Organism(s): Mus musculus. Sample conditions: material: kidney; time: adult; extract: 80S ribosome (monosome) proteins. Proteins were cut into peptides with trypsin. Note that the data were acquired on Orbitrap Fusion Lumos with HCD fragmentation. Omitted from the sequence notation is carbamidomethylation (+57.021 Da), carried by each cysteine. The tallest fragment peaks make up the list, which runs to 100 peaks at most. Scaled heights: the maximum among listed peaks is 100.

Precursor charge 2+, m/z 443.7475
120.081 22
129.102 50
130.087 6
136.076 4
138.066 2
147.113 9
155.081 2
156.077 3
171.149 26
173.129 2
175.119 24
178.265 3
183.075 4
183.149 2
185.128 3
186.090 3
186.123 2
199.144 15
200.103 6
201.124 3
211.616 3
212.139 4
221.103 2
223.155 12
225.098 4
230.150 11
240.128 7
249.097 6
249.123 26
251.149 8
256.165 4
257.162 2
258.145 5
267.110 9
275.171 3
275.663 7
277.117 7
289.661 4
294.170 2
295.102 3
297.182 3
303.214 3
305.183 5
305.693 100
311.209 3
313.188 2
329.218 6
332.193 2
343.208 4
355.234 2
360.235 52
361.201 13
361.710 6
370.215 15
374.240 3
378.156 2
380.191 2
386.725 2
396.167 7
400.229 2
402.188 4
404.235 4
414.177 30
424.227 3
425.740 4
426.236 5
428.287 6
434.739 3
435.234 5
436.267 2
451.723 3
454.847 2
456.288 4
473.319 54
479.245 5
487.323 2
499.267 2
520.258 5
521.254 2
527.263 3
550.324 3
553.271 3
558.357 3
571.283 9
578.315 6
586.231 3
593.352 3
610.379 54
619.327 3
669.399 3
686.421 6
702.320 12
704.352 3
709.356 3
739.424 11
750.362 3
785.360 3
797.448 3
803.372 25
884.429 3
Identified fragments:
120.081 immonium F
175.119 y1
186.123 internal GK
223.155 internal HI-CO
249.097 internal EH-H2O
249.123 a2
251.149 internal HI
267.110 internal EH
277.117 b2
297.182 y5-NH3^2+
303.214 y2
305.693 y5^2+
343.208 y3-NH3
360.235 y3
370.215 y6^2+
380.191 internal EHI
396.167 b3-H2O
414.177 b3
434.739 parent-H2O^2+
435.234 parent-NH3^2+
436.267 internal HIGK
456.288 y4-NH3
473.319 y4
499.267 a4
527.263 b4
593.352 y5-NH3
610.379 y5
739.424 y6
Rank 1: FEHIGKR
Probability: 99%
Also possible: n/a
Mods: none | Cleavages seen: 6 of 6 | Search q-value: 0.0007 | Measured neutral mass: 885.480 Da